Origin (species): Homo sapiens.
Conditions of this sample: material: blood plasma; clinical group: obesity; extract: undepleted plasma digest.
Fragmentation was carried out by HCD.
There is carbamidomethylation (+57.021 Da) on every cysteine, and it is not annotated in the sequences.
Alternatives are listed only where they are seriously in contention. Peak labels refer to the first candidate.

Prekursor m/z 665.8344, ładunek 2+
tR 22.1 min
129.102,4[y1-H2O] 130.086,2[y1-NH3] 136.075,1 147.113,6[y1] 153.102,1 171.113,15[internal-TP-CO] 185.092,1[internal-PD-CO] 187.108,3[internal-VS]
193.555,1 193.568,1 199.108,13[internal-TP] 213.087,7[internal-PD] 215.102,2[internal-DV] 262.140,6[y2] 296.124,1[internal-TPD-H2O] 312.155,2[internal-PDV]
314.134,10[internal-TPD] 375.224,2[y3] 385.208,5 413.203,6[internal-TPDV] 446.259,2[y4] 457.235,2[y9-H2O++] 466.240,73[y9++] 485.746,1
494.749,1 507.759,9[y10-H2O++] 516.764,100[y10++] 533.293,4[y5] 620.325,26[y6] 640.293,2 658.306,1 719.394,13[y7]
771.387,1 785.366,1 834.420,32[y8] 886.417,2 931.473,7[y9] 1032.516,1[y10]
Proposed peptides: {"(+42.01)-AQGTPDVSSALDK": "very likely, 90%"}
Cleavages seen: 10 of 12 | Precursor neutral mass: 1329.654 Da